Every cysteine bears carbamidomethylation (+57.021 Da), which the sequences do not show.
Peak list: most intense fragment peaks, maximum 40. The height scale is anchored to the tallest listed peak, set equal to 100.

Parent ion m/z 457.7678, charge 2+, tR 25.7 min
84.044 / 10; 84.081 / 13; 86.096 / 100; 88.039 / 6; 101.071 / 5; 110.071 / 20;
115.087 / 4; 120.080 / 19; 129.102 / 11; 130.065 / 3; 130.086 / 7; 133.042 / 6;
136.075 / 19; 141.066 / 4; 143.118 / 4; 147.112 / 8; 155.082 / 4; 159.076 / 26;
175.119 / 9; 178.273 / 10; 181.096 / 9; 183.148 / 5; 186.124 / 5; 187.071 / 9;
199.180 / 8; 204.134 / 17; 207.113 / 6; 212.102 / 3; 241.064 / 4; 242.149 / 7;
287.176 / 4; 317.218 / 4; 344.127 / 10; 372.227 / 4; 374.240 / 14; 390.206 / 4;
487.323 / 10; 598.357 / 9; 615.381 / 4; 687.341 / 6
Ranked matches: {"DALQLGLGK": "99%"}
Mods: none; Elemental formula: C40H71N11O13; Precursor mass error: -2.4 ppm; Explained intensity: 61%; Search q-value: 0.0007; From protein: Urokinase-type plasminogen activator (PLAU, P00749); Protein positions: 110-118; Species: Homo sapiens; Neutral mass: 913.521 Da; Residues whose order the peaks leave open: D1-A2
Ions assigned:
y1: 147.112
y2: 204.134
y3: 317.218
y4: 374.240
y5: 487.323
y6: 615.381
b2: 187.071
y1-H2O: 129.102
y1-NH3: 130.086
y2-H2O: 186.124
y6-NH3: 598.357
a1: 88.039
a2: 159.076
int. LQ: 242.149
imm(Q-NH3): 84.044
imm(K-NH3): 84.081
imm(L/I): 86.096
imm(Q): 101.071

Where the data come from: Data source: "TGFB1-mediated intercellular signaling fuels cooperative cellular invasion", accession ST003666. The analysed material came from Homo sapiens. Sample details: material: conditioned medium; strain: follower subpopulation. The peptides come from proteins digested with trypsin. Spectra from Thermo Orbitrap Fusion Lumos Tribrid, fragmentation method HCD.